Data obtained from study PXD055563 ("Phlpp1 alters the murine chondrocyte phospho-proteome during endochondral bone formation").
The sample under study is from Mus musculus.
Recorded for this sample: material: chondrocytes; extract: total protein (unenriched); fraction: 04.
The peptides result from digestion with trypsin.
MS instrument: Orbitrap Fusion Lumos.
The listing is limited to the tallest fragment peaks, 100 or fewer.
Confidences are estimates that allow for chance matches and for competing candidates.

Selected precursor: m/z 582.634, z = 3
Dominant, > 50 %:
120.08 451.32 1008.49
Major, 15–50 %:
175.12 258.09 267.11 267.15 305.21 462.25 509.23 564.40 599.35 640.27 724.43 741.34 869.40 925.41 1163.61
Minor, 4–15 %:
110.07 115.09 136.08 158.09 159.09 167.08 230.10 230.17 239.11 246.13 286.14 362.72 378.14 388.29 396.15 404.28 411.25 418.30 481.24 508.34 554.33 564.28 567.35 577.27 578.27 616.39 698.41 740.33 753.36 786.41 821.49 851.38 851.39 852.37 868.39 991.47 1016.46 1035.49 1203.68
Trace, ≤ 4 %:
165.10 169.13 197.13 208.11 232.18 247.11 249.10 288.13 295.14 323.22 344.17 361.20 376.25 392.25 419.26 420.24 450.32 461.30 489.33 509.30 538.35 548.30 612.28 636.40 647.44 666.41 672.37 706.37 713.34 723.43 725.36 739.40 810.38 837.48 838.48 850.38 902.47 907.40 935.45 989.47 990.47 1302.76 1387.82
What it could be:
1) HEELMLGDPC[+57.0215]LK[+304.2071] (prob. 99%)
Modified residues: carbamidomethylation on C10 and a TMTpro tag on K12 | Chemical formula: C69[13C]7H125N17[15N]2O23S2 | Monoisotopic mass: 1744.8813 Da | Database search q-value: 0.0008 | From protein: Bifunctional glutamate/proline--tRNA ligase (Eprs1, Q8CGC7) | Protein positions: 651-662 | Order not shown by the fragments: H1-E2
Peak assignments: 110.07 [immonium H], 239.11 [a2], 249.10 [b2-H2O], 267.11 [b2], 286.14 [int LGD], 305.21 [whole tag], 362.72 [y3++], 378.14 [b3-H2O], 396.15 [b3], 411.25 [y4++], 451.32 [y1], 481.24 [a4], 509.23 [b4], 564.40 [y2], 612.28 [a5], 640.27 [b5], 724.43 [y3], 725.36 [a6], 753.36 [b6], 810.38 [b7], 821.49 [y4], 907.40 [b8-H2O], 925.41 [b8]